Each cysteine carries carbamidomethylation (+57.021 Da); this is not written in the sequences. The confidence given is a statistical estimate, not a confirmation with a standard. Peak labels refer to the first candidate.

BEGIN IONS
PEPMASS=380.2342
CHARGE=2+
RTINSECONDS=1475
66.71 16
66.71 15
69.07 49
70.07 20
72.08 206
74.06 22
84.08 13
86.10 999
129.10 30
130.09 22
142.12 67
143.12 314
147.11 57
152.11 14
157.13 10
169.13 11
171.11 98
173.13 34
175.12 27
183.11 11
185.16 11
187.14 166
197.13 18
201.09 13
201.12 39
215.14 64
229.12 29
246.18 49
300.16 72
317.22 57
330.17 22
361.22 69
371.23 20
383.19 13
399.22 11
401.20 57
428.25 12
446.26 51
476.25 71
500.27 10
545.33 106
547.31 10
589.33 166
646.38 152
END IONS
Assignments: imm(L/I) (86.10), imm(V) (72.08), a2 (187.14), y6 (646.38), y5 (545.33), int. VEA (300.16), b2 (215.14), y3 (317.22), int. TVEA (401.20), y1 (147.11), y4 (446.26), y2 (246.18), int. TV (201.12), int. TV-CO (173.13), y1-H2O (129.10), int. VE (229.12), int. TVE (330.17), imm(T) (74.06), y1-NH3 (130.09), prec-H2O++ (371.23), b2-H2O (197.13), imm(K-NH3) (84.08), int. EA (201.09), y4-H2O (428.25), int. TV-H2O (183.11)
Rank 1: ITVEAVK
Posterior probability: 99%
Molecular formula: C34H62N8O11
Precursor mass error: +0.1 ppm
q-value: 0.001
Protein: YceI family protein (Pden_0892, A1B0F9)
Position in protein: 185-191
Taxon: Paracoccus denitrificans
Residues whose order the peaks leave open: none
Probable second peptide in the scan: AVLDSVR/2 at m/z 380.22, with b2 (171.11), y1 (175.12), y3 (361.22), b4 (399.22), y4 (476.25), y5 (589.33)

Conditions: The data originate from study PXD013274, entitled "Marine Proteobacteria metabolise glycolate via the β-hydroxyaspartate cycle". Source organism: Paracoccus denitrificans PD1222. The sample: strain: PD1222; material: cells; time: mid-exponential phase; extract: SDS lysate, tryptic peptides (SP3). The proteins had been digested by trypsin. Source instrument: Q Exactive.